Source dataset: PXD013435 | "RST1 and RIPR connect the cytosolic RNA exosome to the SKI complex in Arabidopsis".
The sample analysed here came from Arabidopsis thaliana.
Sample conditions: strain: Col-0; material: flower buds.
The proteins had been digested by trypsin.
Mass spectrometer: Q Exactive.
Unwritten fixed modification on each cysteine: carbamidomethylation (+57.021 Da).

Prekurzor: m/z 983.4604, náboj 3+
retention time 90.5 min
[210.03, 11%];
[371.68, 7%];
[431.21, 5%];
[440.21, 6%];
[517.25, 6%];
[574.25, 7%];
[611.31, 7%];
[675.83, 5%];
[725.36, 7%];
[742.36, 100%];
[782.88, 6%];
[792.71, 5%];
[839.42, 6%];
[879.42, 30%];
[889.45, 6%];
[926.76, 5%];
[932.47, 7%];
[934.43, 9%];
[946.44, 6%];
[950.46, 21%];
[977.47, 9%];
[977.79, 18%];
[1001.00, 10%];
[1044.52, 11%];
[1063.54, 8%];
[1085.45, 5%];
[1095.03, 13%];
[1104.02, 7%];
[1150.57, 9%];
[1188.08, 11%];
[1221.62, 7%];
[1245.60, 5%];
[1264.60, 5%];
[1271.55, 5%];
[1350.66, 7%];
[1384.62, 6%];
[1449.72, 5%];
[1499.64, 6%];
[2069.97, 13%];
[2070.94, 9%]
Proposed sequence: LGSNSN[Deamidated]GETSHSVIDVEASLAHPQGGGGNR
Confidence in the match: fairly confident, 95%
Mods: deamidation on N6
Calculated mass: 2947.3656 Da
Precursor mass error: -2.1 ppm
Matched intensity: 84%
Bonds covered: 17 of 29
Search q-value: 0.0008
Neutral mass: 2947.359 Da
Order not fixed by the main ion series: L1-G2, S3-N6, G7-E8, S12-V13, P23-Q24, G25-R30
Ions assigned:
  742.36 y8+
  879.42 y9+
  950.46 y10+
  977.79 precursor-NH3+++
  2069.97 b21+
  1095.03 y22++
  1188.08 y24++
  1044.52 y21++
  1001.00 y20++
  1150.57 y12+
  934.43 b19-H2O++
  1063.54 y11+
  932.47 y19++
  725.36 y15++
  1104.02 b22++
  611.31 y13++
  371.68 y8++
  1350.66 y14+
  574.25 b6+
  1221.62 y13+
  517.25 y6+
  1384.62 b14+
  782.88 y16++
  440.21 y9++
  839.42 y17++
  1085.45 b11+
  926.76 y28+++
  675.83 y14++
  1449.72 y15+
  1271.55 b13+